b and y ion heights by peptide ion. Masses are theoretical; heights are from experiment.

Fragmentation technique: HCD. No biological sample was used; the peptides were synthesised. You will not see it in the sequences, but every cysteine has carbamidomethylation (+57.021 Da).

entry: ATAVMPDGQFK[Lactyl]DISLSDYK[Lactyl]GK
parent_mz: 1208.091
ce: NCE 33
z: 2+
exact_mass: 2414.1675
mz: [343.198,244.129,404.250,769.373,173.092,204.134,682.341,147.113,1197.600,969.489,882.457]
RelativeIntensity: [100,83,62,37,33,33,29,28,25,25,24]
annotation: ["b4+","b3+","y3+","y6+","b2+","y2+","y5+","y1+","y10+","y8+","y7+"]

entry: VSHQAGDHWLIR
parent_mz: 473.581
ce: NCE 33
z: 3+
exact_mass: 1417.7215
mz: [587.366,401.287,175.119,724.425,484.259,362.716,967.511,896.474,1095.569,288.203,324.167,548.288,616.818,695.311,448.741,832.370,416.688,660.334,187.108,452.225,839.452]
RelativeIntensity: [100,76,52,31,31,31,27,22,20,19,12,11,11,10,10,9,9,8,7,6,5]
annotation: ["y4+","y3+","y1+","y5+","y8++","y5++","y8+","y7+","y9+","y2+","b3+","y9++","y10++","b7+","y7++","b8+","b8++","y11++","b2+","b4+","y6+"]

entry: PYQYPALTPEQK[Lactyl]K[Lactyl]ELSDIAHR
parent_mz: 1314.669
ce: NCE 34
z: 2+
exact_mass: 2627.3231
mz: [389.182,261.123,1694.871,496.299,552.245,175.119,1795.918,698.358,940.485,1340.717,720.335,1140.601,312.178,1468.775,811.442,833.419,611.326,383.215]
RelativeIntensity: [100,39,29,29,29,18,13,12,9,9,8,8,7,7,7,6,5,5]
annotation: ["b3+","b2+","y13+","y4+","b4+","y1+","y14+","y6+","y8+","y10+","b6+","y9+","y2+","y11+","y7+","b7+","y5+","y3+"]

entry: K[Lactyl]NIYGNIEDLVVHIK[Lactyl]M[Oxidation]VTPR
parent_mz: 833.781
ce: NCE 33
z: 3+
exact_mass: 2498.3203
mz: [315.166,428.250,1036.546,175.119,1069.582,1168.651,955.014,932.523,272.172,819.439,875.462,373.219,1267.719,812.940,619.323,926.503,690.905,535.295,1093.088,748.419,869.482,762.378,1624.873,472.288,666.346]
RelativeIntensity: [100,51,43,43,39,30,27,18,16,15,14,13,10,9,9,8,8,7,6,6,5,5,5,4,4]
annotation: ["b2+","b3+","y17++","y1+","y8+","y9+","y16++","y7+","y2+","y6+","b7+","y3+","y10+","y13++","y5+","y15++","y11++","y8++","y18++","y12++","y14++","b6+","y13+","y4+","b11++"]